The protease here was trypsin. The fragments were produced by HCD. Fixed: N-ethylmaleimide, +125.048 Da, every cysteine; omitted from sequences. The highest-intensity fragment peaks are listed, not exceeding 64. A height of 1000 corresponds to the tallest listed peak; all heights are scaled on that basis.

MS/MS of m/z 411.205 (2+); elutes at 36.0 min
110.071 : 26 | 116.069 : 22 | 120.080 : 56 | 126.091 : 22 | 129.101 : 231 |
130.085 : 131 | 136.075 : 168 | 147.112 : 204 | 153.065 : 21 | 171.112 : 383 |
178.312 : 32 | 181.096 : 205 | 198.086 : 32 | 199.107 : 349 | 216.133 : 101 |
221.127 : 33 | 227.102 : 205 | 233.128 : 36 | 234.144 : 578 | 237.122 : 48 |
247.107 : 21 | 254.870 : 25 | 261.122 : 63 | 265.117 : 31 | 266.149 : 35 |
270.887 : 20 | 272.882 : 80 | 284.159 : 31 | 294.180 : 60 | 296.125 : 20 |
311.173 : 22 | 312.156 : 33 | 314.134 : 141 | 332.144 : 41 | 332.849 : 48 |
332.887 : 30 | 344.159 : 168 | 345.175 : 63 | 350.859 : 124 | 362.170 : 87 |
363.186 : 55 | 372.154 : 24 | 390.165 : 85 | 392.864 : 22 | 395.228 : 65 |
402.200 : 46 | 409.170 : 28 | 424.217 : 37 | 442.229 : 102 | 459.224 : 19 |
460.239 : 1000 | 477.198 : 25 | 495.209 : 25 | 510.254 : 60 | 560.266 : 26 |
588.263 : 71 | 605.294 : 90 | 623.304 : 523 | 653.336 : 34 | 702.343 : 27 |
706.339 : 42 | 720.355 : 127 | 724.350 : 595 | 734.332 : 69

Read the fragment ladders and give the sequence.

Given a precursor m/z of 411.205 and a charge of 2+, the neutral mass equals 820.395 Da.

y series, C-terminal end first, starting from the mass of water plus a proton (19.018):
y1 147.112: +128.094 = K
y2 234.144: +87.032 = S
y3 363.186: +129.042 = E
y4 460.239: +97.053 = P
y5 623.304: +163.065 = Y
y6 724.350: +101.046 = T
Last y ion to whole peptide (MH+): 97.05 = P

b ladder as read from the N-terminus, with a proton (1.007) as the base:
b2 199.107: +198.100 = perhaps P + T (order unknown)
b3 362.170: +163.063 = Y
b4 459.224: +97.054 = P
b5 588.263: +129.039 = E
(MH+ - H2O) less the final b ion: 215.13 = perhaps K + S (order unknown)

Assigned peptide PTYPESK, theoretical mass 820.397 Da.

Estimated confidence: 99%
Interpreted peaks: y1-H2O 129.10 | y1-NH3 130.09 | Y immonium 136.08 | y1 147.11 | a2 171.11 | b2-H2O 181.10 | b2 199.11 | y2-H2O 216.13 | internal-PE 227.10 | internal-YP-CO 233.13 | y2 234.14 | internal-TY-CO 237.12 | internal-TY-H2O 247.11 | internal-YP 261.12 | internal-TY 265.12 | internal-PES-H2O 296.13 | y5 2+ 312.16 | internal-PES 314.13 | b3-H2O 344.16 | y3-H2O 345.18 | b3 362.17 | y3 363.19 | internal-YPE-H2O 372.15 | internal-YPE 390.17 | p-H2O 2+ 402.20 | y4-H2O 442.23 | b4 459.22 | y4 460.24 | internal-YPES 477.20 | b5 588.26 | y5-H2O 605.29 | y5 623.30 | y6-H2O 706.34 | y6 724.35